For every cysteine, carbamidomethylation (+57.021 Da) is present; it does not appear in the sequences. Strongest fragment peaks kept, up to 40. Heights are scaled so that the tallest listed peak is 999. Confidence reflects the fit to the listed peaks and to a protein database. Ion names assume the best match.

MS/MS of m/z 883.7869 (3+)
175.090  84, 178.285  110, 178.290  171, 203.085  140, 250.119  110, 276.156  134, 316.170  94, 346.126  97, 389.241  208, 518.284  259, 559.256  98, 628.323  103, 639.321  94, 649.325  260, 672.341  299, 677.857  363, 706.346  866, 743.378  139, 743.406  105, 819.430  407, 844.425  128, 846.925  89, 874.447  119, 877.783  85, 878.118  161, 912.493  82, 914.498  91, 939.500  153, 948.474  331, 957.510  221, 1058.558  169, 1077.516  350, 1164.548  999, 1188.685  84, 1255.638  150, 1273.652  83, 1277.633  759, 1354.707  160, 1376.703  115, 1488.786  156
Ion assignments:
ion	m/z
y(2)	276.156
y(3)	389.241
y(4)	518.284
y(5)	649.325
y(6)	706.346
y(7)	819.430
y(8)	948.474
y(9)	1077.516
y(10)	1164.548
y(11)	1277.633
y(11)^2	639.321
y(12)	1376.703
y(16)^2	846.925
b(2)	203.085
b(3)	316.170
b(5)	559.256
b(6)	672.341
b(7)	743.378
b(8)	844.425
b(9)	957.510
b(10)	1058.558
b(13)	1273.652
b(9)-H2O	939.500
b(13)-H2O	1255.638
b(14)-H2O	1354.707
a(2)	175.090
prec-H2O^3	877.783
prec-NH3^3	878.118
internal-SEE	346.126
Match: AMLQDIATLTGGTVISEEIGMELEK
Conf.: almost certain, 99%
Chemical formula: C113H193N27O41S2 | Mass error: +3.8 ppm | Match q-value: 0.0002 | Species: Escherichia coli | Observed mass: 2648.339 Da | Order not fixed by the main ion series: A1-M2, Q4-D5, G11-T13, E24-K25

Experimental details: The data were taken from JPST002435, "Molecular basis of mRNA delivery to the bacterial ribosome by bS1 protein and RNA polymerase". The sample was prepared from Escherichia coli. The enzyme used for digestion was trypsin. Tandem mass spectra were obtained on Orbitrap Fusion Lumos by means of HCD fragmentation.